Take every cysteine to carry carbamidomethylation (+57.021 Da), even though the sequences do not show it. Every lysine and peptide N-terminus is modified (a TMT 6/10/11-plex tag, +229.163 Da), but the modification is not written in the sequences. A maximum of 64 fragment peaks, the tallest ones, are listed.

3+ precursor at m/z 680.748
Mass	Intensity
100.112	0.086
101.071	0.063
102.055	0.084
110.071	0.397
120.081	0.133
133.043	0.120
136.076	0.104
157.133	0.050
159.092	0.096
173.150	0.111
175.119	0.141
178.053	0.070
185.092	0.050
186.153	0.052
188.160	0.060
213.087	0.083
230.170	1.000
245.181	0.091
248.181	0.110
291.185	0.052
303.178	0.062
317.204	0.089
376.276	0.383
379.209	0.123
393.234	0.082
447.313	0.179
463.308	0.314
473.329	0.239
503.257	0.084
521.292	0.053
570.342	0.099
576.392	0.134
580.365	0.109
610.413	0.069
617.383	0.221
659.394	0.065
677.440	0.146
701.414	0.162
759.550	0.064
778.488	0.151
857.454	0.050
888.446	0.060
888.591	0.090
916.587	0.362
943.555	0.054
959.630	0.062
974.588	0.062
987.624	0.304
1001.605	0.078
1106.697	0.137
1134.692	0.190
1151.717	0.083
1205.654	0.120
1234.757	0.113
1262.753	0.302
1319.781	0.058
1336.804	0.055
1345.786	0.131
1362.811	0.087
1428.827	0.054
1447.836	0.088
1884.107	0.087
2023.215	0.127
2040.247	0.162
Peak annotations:
- 376.28: y1 +K
- 463.31: y2 +S
- 576.39: y3 +I
- 677.44: y4 +T
- 778.49: y5 +T
- 916.59: b4
- 987.62: b5 +A
- 1134.69: b6 +F
- 1262.75: b7 +Q
- 1345.79: b8-H2O
- 759.55: a3
- 888.59: a4
- 959.63: a5
- 1106.70: a6
- 1234.76: a7
- 101.07: immonium Q
- 102.06: immonium E
- 120.08: immonium F
- 230.17: intact tag
Rank 1: TKVEAFQTTISK [99%]
Mods: only the fixed ones
Chemical formula: C84[13C]12H161N18[15N]3O26
Monoisotopic mass: 2039.2235 Da
Share of listed intensity explained: 48%
Source protein: Proteasome activator complex subunit 2 (PSME2, Q9UL46)
Residues whose order the peaks leave open: T1-E4

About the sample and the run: Sample: Homo sapiens. The peptides result from digestion with trypsin. Measurements were performed with Q Exactive HF-X as the instrument. The software merged each recognised isotope cluster into one peak at charge 1.